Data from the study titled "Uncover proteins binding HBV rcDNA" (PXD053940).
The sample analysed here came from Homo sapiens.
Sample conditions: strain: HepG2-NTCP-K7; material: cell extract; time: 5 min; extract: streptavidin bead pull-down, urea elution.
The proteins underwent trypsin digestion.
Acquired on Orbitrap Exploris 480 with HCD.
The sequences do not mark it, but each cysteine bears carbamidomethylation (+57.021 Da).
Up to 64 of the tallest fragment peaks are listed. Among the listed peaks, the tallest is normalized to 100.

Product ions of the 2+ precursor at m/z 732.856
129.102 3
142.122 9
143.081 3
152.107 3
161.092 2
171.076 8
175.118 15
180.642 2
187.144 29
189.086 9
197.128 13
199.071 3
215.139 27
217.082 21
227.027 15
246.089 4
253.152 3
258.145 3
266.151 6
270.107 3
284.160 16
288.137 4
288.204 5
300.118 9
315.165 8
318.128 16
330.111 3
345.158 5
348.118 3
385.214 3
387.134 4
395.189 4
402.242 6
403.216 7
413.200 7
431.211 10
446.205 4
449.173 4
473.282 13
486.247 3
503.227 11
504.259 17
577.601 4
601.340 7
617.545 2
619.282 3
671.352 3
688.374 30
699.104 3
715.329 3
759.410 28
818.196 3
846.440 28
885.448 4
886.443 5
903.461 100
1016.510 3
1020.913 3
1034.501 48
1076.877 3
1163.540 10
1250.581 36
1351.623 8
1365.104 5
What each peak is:
- 161.092: internal TS-CO
- 171.076: internal TS-H2O
- 175.118: y(1)
- 187.144: a(2)
- 189.086: internal TS
- 197.128: b(2)-H2O
- 199.071: internal SE-H2O
- 215.139: b(2)
- 217.082: internal SE
- 284.160: b(3)-H2O
- 288.204: y(2)
- 300.118: internal TSE-H2O
- 318.128: internal TSE
- 385.214: y(3)-NH3
- 402.242: y(3)
- 403.216: a(4)
- 413.200: b(4)-H2O
- 431.211: b(4)
- 473.282: y(4)
- 601.340: y(5)
- 671.352: y(6)-NH3
- 688.374: y(6)
- 759.410: y(7)
- 846.440: y(8)
- 885.448: y(9)-H2O
- 886.443: y(9)-NH3
- 903.461: y(9)
- 1034.501: y(10)
- 1163.540: y(11)
- 1250.581: y(12)
- 1351.623: y(13)
Assignment: ITSEMGSASQANIR
Posterior probability: 99%
Bonds covered: 13 of 13 | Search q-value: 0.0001 | Protein match: HEAT repeat-containing protein 1 (HEATR1, Q9H583) | Protein positions: 1792-1805 | Species: Homo sapiens | Order not fixed by the main ion series: none